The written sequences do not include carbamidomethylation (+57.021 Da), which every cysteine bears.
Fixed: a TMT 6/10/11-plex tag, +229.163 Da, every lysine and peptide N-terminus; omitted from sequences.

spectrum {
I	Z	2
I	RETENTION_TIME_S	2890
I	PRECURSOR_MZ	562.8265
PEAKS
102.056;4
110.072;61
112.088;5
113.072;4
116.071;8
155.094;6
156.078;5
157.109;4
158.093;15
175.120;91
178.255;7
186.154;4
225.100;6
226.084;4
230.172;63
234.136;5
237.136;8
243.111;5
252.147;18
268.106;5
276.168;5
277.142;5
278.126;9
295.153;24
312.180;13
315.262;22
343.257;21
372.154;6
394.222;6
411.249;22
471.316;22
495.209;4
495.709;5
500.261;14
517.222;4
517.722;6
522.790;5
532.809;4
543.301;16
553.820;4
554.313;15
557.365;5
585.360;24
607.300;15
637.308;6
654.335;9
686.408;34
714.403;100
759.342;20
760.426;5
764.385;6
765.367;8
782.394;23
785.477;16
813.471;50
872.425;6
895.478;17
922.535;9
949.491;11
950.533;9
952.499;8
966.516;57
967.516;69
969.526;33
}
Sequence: IQNEVHR
Certainty: 99%
Modified residues: only the fixed ones | Calculated monoisotopic mass: 1123.6301 Da | Explained intensity: 65% | Bond coverage: 6 of 6 | Protein's organism: Desulfitobacterium hafniense | Neutral mass: 1123.638 Da | Order taken from the database: none
Peaks accounted for: 714.40 [b4], 175.12 [y1], 230.17 [tag ion], 110.07 [immonium H], 813.47 [b5], 686.41 [a4], 585.36 [b3], 295.15 [y2-NH3], 782.39 [y6], 471.32 [b2], 315.26 [a1], 411.25 [y3], 343.26 [b1], 785.48 [a5], 158.09 [y1-NH3], 554.31 [precursor-NH3²⁺], 312.18 [y2], 950.53 [b6], 922.54 [a6], 654.34 [y5], 237.14 [VH internal], 765.37 [y6-NH3], 637.31 [y5-NH3], 394.22 [y3-NH3], 372.15 [QNE internal], 764.39 [y6-H2O], 243.11 [QN internal], 557.37 [a3], 112.09 [immonium R-NH3], 102.06 [immonium E], 157.11 [y1-H2O], 553.82 [precursor-H2O²⁺]

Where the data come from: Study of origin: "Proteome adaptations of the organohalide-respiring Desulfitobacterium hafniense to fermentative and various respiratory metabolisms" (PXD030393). The specimen is from Desulfitobacterium hafniense DCB-2. Enzymatic digestion was performed using trypsin. Which instrument and fragmentation? Orbitrap Fusion Lumos and HCD.